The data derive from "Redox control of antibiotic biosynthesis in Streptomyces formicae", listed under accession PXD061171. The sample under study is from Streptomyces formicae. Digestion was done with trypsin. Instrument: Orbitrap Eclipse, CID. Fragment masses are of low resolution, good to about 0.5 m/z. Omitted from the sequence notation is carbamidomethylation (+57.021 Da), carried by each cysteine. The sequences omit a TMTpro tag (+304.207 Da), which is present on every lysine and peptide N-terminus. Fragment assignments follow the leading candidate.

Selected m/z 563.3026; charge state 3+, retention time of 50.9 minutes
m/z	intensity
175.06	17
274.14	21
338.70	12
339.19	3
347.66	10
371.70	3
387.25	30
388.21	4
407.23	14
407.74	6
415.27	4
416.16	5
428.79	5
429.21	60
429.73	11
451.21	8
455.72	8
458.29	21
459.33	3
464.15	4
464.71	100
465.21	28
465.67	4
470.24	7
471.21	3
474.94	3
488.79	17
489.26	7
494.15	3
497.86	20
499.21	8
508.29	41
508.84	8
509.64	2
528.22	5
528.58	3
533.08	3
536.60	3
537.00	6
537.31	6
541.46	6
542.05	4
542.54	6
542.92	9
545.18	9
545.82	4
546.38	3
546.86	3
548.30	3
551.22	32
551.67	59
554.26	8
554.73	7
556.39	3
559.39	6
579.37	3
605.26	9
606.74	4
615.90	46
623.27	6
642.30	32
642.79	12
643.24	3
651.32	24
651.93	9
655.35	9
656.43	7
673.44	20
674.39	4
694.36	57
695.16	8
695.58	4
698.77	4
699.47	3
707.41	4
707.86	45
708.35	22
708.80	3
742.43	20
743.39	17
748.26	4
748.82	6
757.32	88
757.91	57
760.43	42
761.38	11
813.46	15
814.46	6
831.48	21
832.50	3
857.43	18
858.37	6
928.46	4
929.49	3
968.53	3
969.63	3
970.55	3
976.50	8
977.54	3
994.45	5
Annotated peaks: 175.06 [y1] | 274.14 [y2] | 387.25 [y3] | 458.29 [y4] | 559.39 [y5] | 673.44 [y6] | 760.43 [y7] | 831.48 [y8] | 994.45 [y9] | 497.86 [y9^2] | 623.27 [b4] | 694.36 [b5] | 347.66 [b5^2] | 857.43 [b6] | 429.21 [b6^2] | 928.46 [b7] | 464.71 [b7^2] | 615.90 [b10^2] | 651.32 [b11^2] | 707.86 [b12^2] | 757.32 [b13^2] | 742.43 [y7-H2O] | 813.46 [y8-H2O] | 407.23 [y8-H2O^2] | 488.79 [y9-H2O^2] | 605.26 [b4-H2O] | 455.72 [b7-H2O^2] | 499.21 [b8-H2O^2] | 642.30 [b11-H2O^2] | 508.29 [a3 or b8^2] | 388.21 [y3 13C] | 459.33 [y4 13C] | 674.39 [y6 13C] | 761.38 [y7 13C] | 832.50 [y8 13C] | 858.37 [b6 13C] | 929.49 [b7 13C]
Top hit: GSSSAYASNTALVR
How sure: secure
Modifications: only the fixed ones; Monoisotopic mass: 1686.8862 Da; Share of listed intensity explained: 63%; Bonds covered: 10 of 13; Source protein: Gamma-glutamyl phosphate reductase (proA, A0A291Q8B3)